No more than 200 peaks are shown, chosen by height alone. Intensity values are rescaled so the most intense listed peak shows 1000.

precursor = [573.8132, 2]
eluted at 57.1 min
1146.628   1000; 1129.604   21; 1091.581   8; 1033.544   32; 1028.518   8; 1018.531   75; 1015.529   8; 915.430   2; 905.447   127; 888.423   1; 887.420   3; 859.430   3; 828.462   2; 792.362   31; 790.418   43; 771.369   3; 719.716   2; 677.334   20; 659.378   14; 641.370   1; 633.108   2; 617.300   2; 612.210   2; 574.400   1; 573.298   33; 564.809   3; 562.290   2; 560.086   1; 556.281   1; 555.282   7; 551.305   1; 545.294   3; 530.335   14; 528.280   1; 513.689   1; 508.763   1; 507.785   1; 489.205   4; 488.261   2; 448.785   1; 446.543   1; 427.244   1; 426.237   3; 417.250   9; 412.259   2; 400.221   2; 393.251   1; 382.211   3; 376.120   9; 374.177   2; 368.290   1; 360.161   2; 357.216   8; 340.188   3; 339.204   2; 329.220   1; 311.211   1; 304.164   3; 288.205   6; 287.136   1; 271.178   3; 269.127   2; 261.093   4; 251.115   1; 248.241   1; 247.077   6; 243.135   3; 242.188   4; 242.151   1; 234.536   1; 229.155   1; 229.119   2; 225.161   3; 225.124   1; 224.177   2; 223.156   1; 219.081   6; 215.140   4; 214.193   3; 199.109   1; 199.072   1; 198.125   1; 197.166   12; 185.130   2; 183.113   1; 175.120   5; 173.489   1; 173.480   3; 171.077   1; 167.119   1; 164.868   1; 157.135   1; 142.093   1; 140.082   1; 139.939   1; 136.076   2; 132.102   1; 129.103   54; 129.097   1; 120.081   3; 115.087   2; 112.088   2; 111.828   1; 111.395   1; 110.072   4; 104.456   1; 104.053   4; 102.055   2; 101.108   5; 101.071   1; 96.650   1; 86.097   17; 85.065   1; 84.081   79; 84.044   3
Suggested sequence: KLDMEIERI
Match confidence: 0.99
Chemical formula: C49H87N13O16S; Error: +0.4 ppm; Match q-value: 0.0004; Source protein: Cytoplasmic dynein 1 heavy chain 1 (DYNC1H1, Q14204); Residues: 902-910; Measured neutral mass: 1145.612 Da
Annotated peaks:
132.102 y1
288.205 y2
417.250 y3
530.335 y4
659.378 y5
790.418 y6
905.447 y7
1018.531 y8
242.188 b2
357.216 b3
488.261 b4
617.300 b5
859.430 b7
1015.529 b8
271.178 y2-NH3
400.221 y3-NH3
641.370 y5-H2O
224.177 b2-H2O
225.161 b2-NH3
339.204 b3-H2O
340.188 b3-NH3
101.108 a1
214.193 a2
329.220 a3
564.809 parent-H2O++
1146.628 parent
84.044 immonium E-H2O
84.081 immonium K-NH3
86.097 immonium L/I
102.055 immonium E
104.053 immonium M
112.088 immonium R-NH3

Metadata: The material is from Homo sapiens. Recorded for this sample: run type: fraction series; strain: SK-N-MC expressing HLA-A*02:01; material: cells; health: Ewing sarcoma; treatment: untreated; extract: HLA class I peptides (bb7.2 immunoprecipitation); fraction: 2. No protease was added before measurement. Run on Orbitrap Fusion.